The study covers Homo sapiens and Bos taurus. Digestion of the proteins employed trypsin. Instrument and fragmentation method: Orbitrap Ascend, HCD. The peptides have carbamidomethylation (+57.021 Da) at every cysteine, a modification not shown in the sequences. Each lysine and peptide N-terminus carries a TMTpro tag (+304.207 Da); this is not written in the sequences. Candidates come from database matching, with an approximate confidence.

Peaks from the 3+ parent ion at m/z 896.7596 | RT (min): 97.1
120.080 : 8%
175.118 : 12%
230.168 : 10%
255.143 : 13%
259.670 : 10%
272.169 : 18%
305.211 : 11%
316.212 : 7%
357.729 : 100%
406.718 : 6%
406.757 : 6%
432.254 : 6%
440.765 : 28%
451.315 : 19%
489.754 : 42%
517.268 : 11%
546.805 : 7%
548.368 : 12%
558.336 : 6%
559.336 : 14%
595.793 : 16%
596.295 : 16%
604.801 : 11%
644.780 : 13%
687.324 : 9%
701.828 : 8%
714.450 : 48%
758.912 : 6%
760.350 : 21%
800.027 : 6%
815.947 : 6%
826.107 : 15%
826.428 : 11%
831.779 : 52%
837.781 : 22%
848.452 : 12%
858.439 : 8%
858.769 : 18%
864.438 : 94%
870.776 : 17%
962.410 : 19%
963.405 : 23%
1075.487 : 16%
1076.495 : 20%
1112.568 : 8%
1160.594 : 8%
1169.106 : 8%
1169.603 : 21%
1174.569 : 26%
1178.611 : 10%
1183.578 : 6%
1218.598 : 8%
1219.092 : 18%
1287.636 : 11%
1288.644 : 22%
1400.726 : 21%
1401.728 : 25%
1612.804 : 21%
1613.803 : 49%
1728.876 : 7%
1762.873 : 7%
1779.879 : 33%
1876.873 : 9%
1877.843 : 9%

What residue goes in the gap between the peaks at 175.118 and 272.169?
Subtraction gives 97.051, which matches the residue mass of proline (P) (97.053).

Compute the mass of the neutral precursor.
It is 2687.257 Da, since (m/z − 1.00728) × 3 gives that value.

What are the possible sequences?
GRLT[Phospho]PS[Phospho]PDIIVLSDNEASSPR
Conf.: confident

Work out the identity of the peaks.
[(175.118, "y1"), (272.169, "y2"), (517.268, "y5"), (760.350, "y7"), (962.410, "y9"), (1075.487, "y10"), (1174.569, "y11"), (1287.636, "y12"), (1400.726, "y13"), (1612.804, "y15"), (1876.873, "y17"), (259.670, "b2^2"), (316.212, "b3^2"), (406.718, "b4^2"), (1076.495, "b6"), (644.780, "b8^2"), (1613.803, "b11"), (255.143, "y2-NH3"), (714.450, "b4-H3PO4"), (357.729, "b4-H3PO4^2"), (489.754, "b6-H3PO4^2"), (595.793, "b8-H3PO4^2"), (305.211, "tag ion"), (596.295, "b8-H3PO4^2 isotope"), (1401.728, "y13 isotope")]

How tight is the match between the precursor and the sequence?
The mass error is -12.0 ppm, as the calculated m/z is 896.7704.

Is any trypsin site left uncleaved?
1 altogether: after R2.

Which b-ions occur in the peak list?
b2, b3, b4, b6, b8 and b11.